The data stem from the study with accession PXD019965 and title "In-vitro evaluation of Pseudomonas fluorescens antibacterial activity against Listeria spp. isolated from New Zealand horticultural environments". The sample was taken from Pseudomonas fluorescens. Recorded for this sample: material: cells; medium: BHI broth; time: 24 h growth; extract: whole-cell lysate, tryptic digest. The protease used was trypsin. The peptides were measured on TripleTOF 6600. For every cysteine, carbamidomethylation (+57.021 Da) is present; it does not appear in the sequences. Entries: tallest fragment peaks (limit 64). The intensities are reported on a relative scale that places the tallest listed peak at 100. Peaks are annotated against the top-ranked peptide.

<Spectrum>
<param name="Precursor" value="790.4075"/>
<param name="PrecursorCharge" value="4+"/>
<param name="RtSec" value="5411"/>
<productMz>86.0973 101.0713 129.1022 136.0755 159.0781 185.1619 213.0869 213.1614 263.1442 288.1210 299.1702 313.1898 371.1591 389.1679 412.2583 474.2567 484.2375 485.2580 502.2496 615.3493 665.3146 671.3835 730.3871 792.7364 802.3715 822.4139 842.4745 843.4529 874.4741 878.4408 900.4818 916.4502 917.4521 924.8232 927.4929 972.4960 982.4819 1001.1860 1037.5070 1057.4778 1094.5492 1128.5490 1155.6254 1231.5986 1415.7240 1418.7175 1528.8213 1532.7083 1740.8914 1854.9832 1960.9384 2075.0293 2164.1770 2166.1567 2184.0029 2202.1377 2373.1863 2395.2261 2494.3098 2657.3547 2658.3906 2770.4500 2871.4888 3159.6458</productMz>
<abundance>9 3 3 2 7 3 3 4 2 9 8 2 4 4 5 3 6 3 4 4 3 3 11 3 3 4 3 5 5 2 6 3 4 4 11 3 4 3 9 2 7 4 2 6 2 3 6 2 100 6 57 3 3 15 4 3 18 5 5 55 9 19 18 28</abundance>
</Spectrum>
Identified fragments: 1415.7240 y12, 1528.8213 y13 +L, 822.4139 y14^2 +D, 1740.8914 y15 +P, 927.4929 y16^2 +L, 2166.1567 y19 +PSK, 2395.2261 y21 +DN, 2494.3098 y22 +V, 2657.3547 y23 +Y, 2770.4500 y24 +I, 2871.4888 y25 +T, 159.0781 b2 +TG, 288.1210 b3 +E, 389.1679 b4 +T, 502.2496 b5 +I, 665.3146 b6 +Y, 1418.7175 b13, 371.1591 b4-18, 484.2375 b5-18, 474.2567 a5, 213.0869 int PD, 213.1614 int IV, 313.1898 int PSK, 86.0973 imm. L/I, 136.0755 imm. Y
Best match: TGETIYVDNPSKLPDLSAIEDMREPIVR
Probability: 90%
Modifications: none | Chemical formula: C137H224N36O47S | Bonds covered: 12 of 27 | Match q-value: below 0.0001 | Neutral mass: 3157.601 Da | Residues whose order the peaks leave open: T1-G2, D8-N9, P10-K12, S17-R28